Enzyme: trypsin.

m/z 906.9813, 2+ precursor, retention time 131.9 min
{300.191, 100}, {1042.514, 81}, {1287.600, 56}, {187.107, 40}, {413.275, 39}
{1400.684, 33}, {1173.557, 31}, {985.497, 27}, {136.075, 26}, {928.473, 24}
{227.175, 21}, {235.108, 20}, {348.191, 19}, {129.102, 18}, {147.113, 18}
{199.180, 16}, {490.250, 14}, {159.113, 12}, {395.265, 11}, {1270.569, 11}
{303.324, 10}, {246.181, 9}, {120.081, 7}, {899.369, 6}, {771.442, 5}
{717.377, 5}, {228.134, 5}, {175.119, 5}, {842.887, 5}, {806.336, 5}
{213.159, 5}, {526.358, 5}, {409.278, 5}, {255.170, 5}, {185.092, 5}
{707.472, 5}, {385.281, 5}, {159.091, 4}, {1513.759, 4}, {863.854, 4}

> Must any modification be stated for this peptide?
Nope.

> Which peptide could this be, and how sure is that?
SVILLNMGGPNNLDEVK
Probability: 99%

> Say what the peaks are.
y1+ (147.11); y2+ (246.18); y4+ (490.25); y6+ (717.38); y8+ (928.47); y9+ (985.50); y10+ (1042.51); y11+ (1173.56); y12+ (1287.60); y13+ (1400.68); y14+ (1513.76); b2+ (187.11); b3+ (300.19); b4+ (413.28); b5+ (526.36); b7+ (771.44); y1-H2O+ (129.10); y12-NH3+ (1270.57); b4-H2O+ (395.27); a2+ (159.11); a4+ (385.28); int. IL-CO (199.18); int. VI (213.16); int. IL (227.18); int. LN (228.13)

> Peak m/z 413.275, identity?
The ion at m/z 413.275 is b4+, corresponding to the first 4 residues (SVIL), charge 1+.

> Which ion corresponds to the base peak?
At m/z 300.191: b3+, corresponding to the first 3 residues (SVI), charge 1+.

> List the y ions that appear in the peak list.
y1, y2, y4, y6, y8, y9, y10, y11, y12, y13 and y14.

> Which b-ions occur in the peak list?
b2, b3, b4, b5 and b7.